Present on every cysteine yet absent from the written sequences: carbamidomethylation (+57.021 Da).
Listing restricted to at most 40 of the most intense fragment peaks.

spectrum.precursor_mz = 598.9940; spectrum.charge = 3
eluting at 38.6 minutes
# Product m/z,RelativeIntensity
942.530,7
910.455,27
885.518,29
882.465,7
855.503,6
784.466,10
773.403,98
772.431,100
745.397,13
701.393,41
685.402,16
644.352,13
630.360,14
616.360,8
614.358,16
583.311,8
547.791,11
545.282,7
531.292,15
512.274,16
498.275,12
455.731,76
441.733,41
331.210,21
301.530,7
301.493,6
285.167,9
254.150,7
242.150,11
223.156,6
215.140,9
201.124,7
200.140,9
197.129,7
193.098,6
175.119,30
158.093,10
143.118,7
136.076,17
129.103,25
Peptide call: AGRPYVEHIAAVAEGVR
Estimated confidence: near certain, 99%
Formula: C79H127N25O23
Calculated mass: 1793.9537 Da
Explained intensity: 74%
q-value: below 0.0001
Explained peaks: {"y1": 175.119, "y3": 331.210, "y5": 531.292, "y6": 630.360, "y7": 701.393, "y8": 772.431, "y9": 885.518, "b3": 285.167, "b5": 545.282, "b6": 644.352, "b7": 773.403, "b8": 910.455, "b8^2": 455.731, "b9^2": 512.274, "b10^2": 547.791, "b11^2": 583.311, "y1-NH3": 158.093, "a6": 616.360, "a7": 745.397, "a8": 882.465, "internal AAV": 242.150, "immonium Y": 136.076}

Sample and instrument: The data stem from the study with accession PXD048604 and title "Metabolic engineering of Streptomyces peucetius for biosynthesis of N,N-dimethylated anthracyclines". Sampled organism(s): Streptomyces peucetius subsp. caesius. Enzymatic digestion was performed using trypsin. Acquired on Q Exactive HF with HCD.